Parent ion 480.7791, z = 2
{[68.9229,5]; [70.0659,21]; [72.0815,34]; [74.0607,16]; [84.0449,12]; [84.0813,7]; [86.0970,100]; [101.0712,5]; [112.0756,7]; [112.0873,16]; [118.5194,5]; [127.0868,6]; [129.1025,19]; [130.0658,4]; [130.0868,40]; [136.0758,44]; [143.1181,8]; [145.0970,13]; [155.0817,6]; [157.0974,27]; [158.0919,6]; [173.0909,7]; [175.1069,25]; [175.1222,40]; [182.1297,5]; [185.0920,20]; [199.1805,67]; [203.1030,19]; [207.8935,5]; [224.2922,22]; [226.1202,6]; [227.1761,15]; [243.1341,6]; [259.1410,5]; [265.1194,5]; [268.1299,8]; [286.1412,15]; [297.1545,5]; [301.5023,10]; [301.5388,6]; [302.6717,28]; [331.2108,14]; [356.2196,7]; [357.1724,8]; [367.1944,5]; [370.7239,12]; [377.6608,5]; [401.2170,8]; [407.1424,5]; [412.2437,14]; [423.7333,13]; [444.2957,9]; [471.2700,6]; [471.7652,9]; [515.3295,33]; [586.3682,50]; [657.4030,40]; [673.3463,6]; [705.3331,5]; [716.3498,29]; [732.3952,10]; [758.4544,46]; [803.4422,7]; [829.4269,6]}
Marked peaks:
- imm V, 72.0815
- a1, 74.0607
- imm L/I, 86.0970
- imm R-NH3, 112.0873
- int GV-CO, 129.1025
- int TA-CO, 145.0970
- int TA-H2O, 155.0817
- int GV, 157.0974
- y1-NH3, 158.0919
- int TA, 173.0909
- a2, 175.1069
- y1, 175.1222
- b2-H2O, 185.0920
- b2, 203.1030
- b3-H2O, 286.1412
- y3, 331.2108
- b4-H2O, 357.1724
- y8-H2O 2+, 370.7239
- y4, 444.2957
- precursor-H2O 2+, 471.7652
- y5, 515.3295
- y6, 586.3682
- y7, 657.4030
- y8, 758.4544
Sequence: TTTAAALGVR (high)
Modifications: none
Elemental formula: C40H73N13O14
Monoisotopic mass: 959.5400 Da
Error: +3.8 ppm
Intensity explained: 55%
Bond coverage: 7 of 9
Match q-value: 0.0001
Taxon: Streptomyces peucetius
Stretches of unproven order: G8-V9

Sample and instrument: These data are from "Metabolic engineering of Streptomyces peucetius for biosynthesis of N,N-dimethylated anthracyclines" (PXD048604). The sample was sourced from Streptomyces peucetius subsp. caesius. Enzymatic digestion was performed using trypsin. Acquisition details: instrument Q Exactive HF, fragmentation HCD.